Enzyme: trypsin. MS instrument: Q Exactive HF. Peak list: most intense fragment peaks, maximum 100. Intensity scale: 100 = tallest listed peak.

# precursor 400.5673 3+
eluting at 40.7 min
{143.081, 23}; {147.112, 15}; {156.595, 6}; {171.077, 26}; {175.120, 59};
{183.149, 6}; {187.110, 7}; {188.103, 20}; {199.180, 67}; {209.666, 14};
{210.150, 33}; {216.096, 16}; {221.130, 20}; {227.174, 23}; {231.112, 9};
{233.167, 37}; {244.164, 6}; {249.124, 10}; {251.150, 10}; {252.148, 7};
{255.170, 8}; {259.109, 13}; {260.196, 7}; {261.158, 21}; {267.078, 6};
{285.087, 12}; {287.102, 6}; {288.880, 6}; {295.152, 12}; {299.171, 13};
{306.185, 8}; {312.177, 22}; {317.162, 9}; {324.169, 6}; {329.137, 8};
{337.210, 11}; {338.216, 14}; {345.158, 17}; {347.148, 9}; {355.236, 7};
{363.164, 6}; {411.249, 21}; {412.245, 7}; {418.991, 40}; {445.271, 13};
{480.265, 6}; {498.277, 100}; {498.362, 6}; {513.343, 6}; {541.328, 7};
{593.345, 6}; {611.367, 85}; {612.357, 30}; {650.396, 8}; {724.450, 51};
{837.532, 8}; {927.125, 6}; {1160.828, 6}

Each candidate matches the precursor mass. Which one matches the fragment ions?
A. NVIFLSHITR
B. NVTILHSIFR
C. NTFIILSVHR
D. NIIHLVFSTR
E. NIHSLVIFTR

Pick C, NTFIILSVHR.

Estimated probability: 0.99
Explained peaks: {"y2 2+": 156.60, "y1": 175.12, "internal SV": 187.11, "a2": 188.10, "internal II-CO": 199.18, "b2": 216.10, "internal TF-CO": 221.13, "internal II": 227.17, "internal TF-H2O": 231.11, "internal FI-CO": 233.17, "internal TF": 249.12, "internal FI": 261.16, "y2-NH3": 295.15, "y5 2+": 306.19, "y2": 312.18, "internal SVH": 324.17, "b3-H2O": 345.16, "b3": 363.16, "y3": 411.25, "y4-H2O": 480.27, "y4": 498.28, "y5-H2O": 593.35, "y5": 611.37, "y6": 724.45, "y7": 837.53}